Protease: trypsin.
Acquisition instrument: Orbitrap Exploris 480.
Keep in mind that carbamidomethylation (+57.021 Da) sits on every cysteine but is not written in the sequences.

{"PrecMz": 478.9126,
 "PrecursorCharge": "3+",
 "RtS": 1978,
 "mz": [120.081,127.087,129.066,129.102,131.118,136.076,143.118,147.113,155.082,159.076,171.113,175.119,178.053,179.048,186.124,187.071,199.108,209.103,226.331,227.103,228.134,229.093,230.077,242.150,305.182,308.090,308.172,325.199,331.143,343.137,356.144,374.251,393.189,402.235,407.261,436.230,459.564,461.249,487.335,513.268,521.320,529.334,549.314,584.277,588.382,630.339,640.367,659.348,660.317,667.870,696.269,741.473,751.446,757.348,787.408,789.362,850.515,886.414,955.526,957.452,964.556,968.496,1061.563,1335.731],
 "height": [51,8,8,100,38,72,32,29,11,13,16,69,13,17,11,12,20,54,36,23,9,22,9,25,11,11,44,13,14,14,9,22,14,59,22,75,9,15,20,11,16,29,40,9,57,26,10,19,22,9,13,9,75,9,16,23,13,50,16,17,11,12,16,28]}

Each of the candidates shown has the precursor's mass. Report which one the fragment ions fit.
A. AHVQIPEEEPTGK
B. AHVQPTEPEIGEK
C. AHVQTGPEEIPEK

AHVQIPEEEPTGK, candidate A.

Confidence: 99%
Fragment annotation:
129.102: y1-H2O
147.113: y1
186.124: y2-H2O
209.103: b2
305.182: y3
308.172: b3
356.144: internal PEE
402.235: y4
436.230: b4
513.268: y5-H2O
521.320: a5
549.314: b5
660.317: y6
789.362: y7
886.414: y8
Probably co-isolated: LQNNNVYTIAKR [z=3] - y1 175.119, b2 242.150, y3 374.251, y4 487.335, b5 584.277, y5 588.382, y6 751.446, y7 850.515, y8 964.556